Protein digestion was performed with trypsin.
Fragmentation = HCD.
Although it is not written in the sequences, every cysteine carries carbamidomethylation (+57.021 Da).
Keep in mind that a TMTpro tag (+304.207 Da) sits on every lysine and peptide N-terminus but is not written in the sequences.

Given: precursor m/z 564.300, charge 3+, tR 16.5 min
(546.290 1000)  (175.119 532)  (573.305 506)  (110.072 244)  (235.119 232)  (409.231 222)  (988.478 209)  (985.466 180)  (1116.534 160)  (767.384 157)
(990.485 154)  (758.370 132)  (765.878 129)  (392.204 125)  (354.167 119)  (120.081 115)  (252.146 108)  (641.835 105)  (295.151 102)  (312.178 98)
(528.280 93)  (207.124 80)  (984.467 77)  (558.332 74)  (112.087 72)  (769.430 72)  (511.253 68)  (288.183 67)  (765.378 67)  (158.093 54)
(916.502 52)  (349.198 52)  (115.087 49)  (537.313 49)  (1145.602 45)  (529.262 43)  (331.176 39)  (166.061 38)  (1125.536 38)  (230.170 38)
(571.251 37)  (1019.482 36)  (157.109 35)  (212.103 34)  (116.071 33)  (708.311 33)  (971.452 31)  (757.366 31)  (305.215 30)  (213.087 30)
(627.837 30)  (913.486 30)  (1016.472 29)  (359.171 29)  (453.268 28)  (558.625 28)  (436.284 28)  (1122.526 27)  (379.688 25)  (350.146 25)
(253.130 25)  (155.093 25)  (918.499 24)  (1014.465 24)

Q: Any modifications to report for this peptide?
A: No, none to report.

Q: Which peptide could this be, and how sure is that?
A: GGRPGGFPDHPHR, confident, 99%

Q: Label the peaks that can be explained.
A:
mz,ion
110.07,Imm-H
112.09,Imm-R-17
120.08,Imm-F
157.11,y1-18
158.09,y1-17
175.12,y1
207.12,internal-HP-28
212.10,internal-PGG
213.09,internal-PD
235.12,internal-HP
288.18,b3^2+
295.15,y2-17
305.22,whole tag
312.18,y2
350.15,internal-PDH
359.17,internal-PGGF
379.69,y6^2+
392.20,y3-17
409.23,y3
528.28,y4-18
529.26,y4-17
546.29,y4
558.33,b3-17
558.63,prec-17^3+
571.25,internal-PGGFPD
573.31,b9^2+
641.84,b10^2+
758.37,y6
769.43,b6-17
916.50,b7-17
1019.48,y9
1116.53,y10
1145.60,b9

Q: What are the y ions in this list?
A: y1, y2, y3, y4, y6, y9 and y10.

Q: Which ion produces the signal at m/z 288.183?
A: You are looking at b3^2+ at m/z 288.183, which corresponds to the first 3 residues (GGR), charge 2+.

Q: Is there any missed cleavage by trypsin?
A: No, none.

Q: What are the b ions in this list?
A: b3, b9 and b10.